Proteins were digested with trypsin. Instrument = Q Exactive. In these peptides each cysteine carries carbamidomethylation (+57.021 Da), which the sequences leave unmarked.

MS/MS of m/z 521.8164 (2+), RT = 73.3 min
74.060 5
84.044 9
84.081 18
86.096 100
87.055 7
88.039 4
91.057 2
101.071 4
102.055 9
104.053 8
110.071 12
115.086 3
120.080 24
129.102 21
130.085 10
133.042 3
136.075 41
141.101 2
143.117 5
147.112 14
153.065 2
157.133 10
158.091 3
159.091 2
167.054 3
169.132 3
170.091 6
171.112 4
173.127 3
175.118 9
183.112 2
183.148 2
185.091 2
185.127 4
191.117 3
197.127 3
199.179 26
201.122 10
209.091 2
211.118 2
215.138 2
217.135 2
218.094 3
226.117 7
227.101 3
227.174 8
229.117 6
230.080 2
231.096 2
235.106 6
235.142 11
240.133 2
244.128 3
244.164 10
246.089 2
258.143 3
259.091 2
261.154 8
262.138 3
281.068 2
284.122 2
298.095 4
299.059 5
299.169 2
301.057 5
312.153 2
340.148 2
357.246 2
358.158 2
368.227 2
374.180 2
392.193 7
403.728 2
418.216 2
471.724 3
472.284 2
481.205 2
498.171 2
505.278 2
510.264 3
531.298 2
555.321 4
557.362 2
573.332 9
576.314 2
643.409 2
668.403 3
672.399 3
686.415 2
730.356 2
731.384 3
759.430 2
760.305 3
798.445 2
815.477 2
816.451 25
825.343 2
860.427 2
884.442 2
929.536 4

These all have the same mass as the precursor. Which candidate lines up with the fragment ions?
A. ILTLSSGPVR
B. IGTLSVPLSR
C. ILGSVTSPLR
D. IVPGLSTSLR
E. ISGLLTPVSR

Choose C, ILGSVTSPLR.

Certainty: very high
Annotation: 175.118 (y1+), 472.284 (y4+), 573.332 (y5+), 672.399 (y6+), 759.430 (y7+), 816.451 (y8+), 929.536 (y9+), 227.174 (b2+), 158.091 (y1-NH3+), 368.227 (y3-NH3+), 555.321 (y5-H2O+), 798.445 (y8-H2O+), 199.179 (a2+), 226.117 (int GSV-H2O), 240.133 (int LGS-H2O), 244.128 (int GSV), 258.143 (int LGS), 74.060 (imm T), 86.096 (imm L/I)